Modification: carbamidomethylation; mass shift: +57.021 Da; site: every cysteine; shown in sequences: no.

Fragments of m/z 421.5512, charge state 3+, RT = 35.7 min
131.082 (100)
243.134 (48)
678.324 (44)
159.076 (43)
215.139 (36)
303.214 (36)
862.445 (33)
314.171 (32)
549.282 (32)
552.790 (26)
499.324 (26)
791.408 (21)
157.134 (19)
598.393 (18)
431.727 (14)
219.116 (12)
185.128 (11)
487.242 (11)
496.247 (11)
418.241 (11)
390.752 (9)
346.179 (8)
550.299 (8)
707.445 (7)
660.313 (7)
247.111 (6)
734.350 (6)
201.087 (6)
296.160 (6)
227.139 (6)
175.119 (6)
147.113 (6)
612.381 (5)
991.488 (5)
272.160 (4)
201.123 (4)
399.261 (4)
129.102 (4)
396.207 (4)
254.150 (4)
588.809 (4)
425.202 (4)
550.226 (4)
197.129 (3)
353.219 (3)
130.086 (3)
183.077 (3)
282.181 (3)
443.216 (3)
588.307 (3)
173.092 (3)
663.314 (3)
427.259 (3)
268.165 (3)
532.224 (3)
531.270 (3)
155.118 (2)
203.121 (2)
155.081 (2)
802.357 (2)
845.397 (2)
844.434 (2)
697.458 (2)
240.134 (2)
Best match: SALQ[+0.9840]ALEMDRK, secure
Calculated mass: 1261.6336 Da | Backbone bonds with an ion: 10 of 10 | Protein: Spliceosome associated factor 3, U4/U6 recycling protein (SART3, Q15020) | Measured neutral mass: 1261.632 Da | Stretches of unproven order: none
Peak labels:
- y1, 147.113
- y2, 303.214
- y3, 418.241
- y4, 549.282
- y5, 678.324
- y6, 791.408
- y6(2+), 396.207
- y7, 862.445
- y7(2+), 431.727
- y8, 991.488
- y8(2+), 496.247
- y9(2+), 552.790
- y10(2+), 588.307
- b2, 159.076
- b3, 272.160
- y1-18, 129.102
- y1-17, 130.086
- y4-18, 531.270
- y5-18, 660.313
- y7-18, 844.434
- y8-18(2+), 487.242
- b3-18, 254.150
- a2, 131.082
- AL-28 internal, 157.134
- Q[+0.9840]A-28 internal, 173.092
- AL internal, 185.128
- Q[+0.9840]A internal, 201.087
- LQ[+0.9840]-28 internal, 215.139
- LQ[+0.9840] internal, 243.134
- ALQ[+0.9840] internal, 314.171
- Q[+0.9840]ALE internal, 443.216
- y10(2+)+i, 588.809

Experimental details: Material from Homo sapiens was analysed. The digesting enzyme was trypsin. MS/MS fragmentation: HCD.